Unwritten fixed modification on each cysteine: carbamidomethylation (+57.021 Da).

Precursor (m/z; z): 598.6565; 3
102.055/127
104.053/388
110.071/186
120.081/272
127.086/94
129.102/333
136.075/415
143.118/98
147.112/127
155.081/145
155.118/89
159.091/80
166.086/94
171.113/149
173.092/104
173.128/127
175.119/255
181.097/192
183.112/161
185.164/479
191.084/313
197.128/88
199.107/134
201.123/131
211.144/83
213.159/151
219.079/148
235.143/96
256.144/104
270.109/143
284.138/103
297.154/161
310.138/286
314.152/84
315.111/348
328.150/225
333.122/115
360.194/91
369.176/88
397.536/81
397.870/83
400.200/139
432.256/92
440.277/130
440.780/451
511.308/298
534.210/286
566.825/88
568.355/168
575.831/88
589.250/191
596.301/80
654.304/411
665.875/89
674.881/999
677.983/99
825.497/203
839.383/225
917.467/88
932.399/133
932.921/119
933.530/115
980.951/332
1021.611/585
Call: GGMSIPTEPVGSLPRPAK
P(correct): 90%
PTMs: none
Molecular formula: C78H132N22O24S
Monoisotopic mass: 1792.9506 Da
Mass error: -1.6 ppm
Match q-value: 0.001
Source protein: Cobalamin-independent methionine synthase MetE C-terminal/archaeal domain-containing protein (MARPO_0028s0065, A0A2R6X9I8)
Measured neutral mass: 1792.948 Da
Order taken from the database: G1-S4, P6-T7, P9-V10, G11-L13, P14-A17
Fragment assignments: 674.881: y13++; 1021.611: y10; 104.053: immonium M; 315.111: b4-H2O; 129.102: y1-H2O; 511.308: y10++; 310.138: int. PTE-H2O; 328.150: int. PTE; 825.497: y8; 568.355: y5; 201.123: y2-NH3; 102.055: immonium E; 147.112: y1; 333.122: b4; 665.875: y13-H2O++; 575.831: y11++; 566.825: y11-H2O++

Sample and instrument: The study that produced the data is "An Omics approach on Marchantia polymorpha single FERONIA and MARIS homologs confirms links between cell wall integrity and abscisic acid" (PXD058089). In terms of species, the sample is from Marchantia polymorpha. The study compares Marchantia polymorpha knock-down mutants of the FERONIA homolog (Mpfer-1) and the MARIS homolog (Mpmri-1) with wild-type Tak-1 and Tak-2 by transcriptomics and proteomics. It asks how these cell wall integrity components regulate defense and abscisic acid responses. Sample conditions: run type: fraction series; material: thallus with rhizoids; pooled conditions: Tak-1, Tak-2, Mpfer-1, Mpmri-1; extract: strong cation exchange fractionation; fraction: SCX fraction 8. Digestion was done with trypsin. Instrument: Q Exactive Plus, HCD.